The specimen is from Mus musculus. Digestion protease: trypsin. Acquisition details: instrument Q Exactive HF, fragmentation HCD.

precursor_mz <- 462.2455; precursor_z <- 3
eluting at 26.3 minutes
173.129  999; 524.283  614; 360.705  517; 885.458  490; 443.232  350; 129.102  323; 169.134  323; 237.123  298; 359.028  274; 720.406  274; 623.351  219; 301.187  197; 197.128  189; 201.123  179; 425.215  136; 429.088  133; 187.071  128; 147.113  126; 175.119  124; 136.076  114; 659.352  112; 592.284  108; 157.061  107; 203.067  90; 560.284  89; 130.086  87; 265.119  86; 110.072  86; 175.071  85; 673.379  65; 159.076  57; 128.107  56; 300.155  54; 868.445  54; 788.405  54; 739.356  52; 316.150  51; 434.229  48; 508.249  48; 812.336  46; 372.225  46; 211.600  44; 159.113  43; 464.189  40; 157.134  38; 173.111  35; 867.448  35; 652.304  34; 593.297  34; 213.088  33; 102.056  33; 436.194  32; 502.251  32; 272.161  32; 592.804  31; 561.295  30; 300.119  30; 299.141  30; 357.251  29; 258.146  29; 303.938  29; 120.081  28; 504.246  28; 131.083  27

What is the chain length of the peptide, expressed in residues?
A total of 12 residues.

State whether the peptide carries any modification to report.
No modifications to list.

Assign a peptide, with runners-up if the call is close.
SLDAIPDNHKFK - 99%

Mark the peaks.
imm. H (110.072); imm. F (120.081); y1-H2O (129.102); y1-NH3 (130.086); y1 (147.113); a2 (173.129); b2 (201.123); internal LDA (300.155); b3 (316.150); y7-H2O++ (434.229); y7++ (443.232); internal PDNH (464.189); internal PDNHK (592.284); y10++ (592.804); y5 (673.379); internal PDNHKF (739.356); y6 (788.405); y7-H2O (867.448); y7 (885.458)
Looks chimeric with: SDPVVSYR (2+, m/z 461.73): y1 (175.119); b2 (203.067); b3 (300.119); y3 (425.215); y4 (524.283); y5 (623.351); y6 (720.406)